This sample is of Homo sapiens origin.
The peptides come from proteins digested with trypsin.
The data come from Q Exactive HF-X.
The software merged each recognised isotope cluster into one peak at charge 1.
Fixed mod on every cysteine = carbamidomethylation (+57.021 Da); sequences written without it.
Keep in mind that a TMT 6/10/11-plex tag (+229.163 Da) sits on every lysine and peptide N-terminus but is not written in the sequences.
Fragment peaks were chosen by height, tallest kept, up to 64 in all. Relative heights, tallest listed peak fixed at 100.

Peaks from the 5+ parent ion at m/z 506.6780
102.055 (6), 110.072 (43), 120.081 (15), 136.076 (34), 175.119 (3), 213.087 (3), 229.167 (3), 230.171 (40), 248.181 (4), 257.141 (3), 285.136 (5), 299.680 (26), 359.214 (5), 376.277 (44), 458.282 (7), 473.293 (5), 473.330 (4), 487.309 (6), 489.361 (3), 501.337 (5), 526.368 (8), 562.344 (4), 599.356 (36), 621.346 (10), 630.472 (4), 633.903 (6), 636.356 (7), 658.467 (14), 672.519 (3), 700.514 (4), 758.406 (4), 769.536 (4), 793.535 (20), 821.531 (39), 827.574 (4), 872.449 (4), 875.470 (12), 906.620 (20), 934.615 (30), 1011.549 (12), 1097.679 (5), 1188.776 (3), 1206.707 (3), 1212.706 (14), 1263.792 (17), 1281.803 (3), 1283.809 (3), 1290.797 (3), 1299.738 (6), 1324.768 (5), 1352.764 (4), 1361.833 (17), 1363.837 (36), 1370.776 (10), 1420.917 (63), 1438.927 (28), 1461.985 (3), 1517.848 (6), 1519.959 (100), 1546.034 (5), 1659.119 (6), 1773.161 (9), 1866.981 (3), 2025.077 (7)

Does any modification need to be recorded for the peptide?
None.

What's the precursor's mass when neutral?
Computed: 2528.354 Da. Method: (m/z − 1.00728) × 5.

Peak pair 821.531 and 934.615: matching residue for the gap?
Observed difference: 113.084. Matching residue: leucine or isoleucine (L/I). Residue mass: 113.084.

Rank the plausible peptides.
AKYIYDSAFHPDTGEK (confidence 0.99)

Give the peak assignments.
  376.277 y1
  562.344 y3
  875.470 y6
  658.467 b2
  821.531 b3
  934.615 b4
  1097.679 b5
  1212.706 b6
  1299.738 b7
  1370.776 b8
  1517.848 b9
  1866.981 b12
  487.309 y2-H2O
  1352.764 b8-H2O
  630.472 a2
  793.535 a3
  906.620 a4
  102.055 E immonium
  110.072 H immonium
  120.081 F immonium
  136.076 Y immonium
  230.171 tag ion